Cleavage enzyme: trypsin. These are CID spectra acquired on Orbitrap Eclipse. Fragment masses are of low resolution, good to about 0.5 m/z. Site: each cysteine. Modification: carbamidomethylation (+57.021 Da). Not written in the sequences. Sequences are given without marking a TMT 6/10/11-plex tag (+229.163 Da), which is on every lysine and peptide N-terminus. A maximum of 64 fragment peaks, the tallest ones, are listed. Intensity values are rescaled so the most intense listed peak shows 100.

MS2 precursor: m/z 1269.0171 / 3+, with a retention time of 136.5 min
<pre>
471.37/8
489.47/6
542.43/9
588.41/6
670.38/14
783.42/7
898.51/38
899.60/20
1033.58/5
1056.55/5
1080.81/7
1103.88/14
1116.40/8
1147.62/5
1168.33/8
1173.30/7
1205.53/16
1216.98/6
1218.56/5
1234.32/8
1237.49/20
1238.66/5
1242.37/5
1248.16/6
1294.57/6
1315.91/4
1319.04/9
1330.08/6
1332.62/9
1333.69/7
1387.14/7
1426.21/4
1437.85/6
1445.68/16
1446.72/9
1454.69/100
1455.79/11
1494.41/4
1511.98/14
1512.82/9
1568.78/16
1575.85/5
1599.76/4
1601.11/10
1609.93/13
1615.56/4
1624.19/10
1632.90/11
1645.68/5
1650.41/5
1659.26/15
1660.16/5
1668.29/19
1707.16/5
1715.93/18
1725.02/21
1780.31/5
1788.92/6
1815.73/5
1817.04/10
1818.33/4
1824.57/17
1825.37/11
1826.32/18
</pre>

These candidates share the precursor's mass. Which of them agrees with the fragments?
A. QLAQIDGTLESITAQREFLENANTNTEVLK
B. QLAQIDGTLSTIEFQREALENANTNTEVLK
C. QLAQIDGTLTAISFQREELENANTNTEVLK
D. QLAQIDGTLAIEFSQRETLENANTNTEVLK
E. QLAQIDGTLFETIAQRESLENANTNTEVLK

B, QLAQIDGTLSTIEFQREALENANTNTEVLK.

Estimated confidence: confident, 99%
Identified fragments: y(2) 489.47, y(3) 588.41, y(7) 1033.58, y(8) 1147.62, y(9) 1218.56, y(10) 1332.62, y(13) 1645.68, y(17)²⁺ 1103.88, y(18)²⁺ 1168.33, y(21)²⁺ 1319.04, y(24)²⁺ 1454.69, y(25)²⁺ 1511.98, y(26)²⁺ 1568.78, y(28)²⁺ 1668.29, b(3) 542.43, b(4) 670.38, b(5) 783.42, b(6) 898.51, b(8) 1056.55, b(13) 1599.76, b(17)²⁺ 1080.81, b(18)²⁺ 1116.40, b(20)²⁺ 1237.49, b(25)²⁺ 1494.41, y(24)-H2O²⁺ or y(24)-NH3²⁺ 1445.68, b(6) iso1 899.60, y(10) iso1 1333.69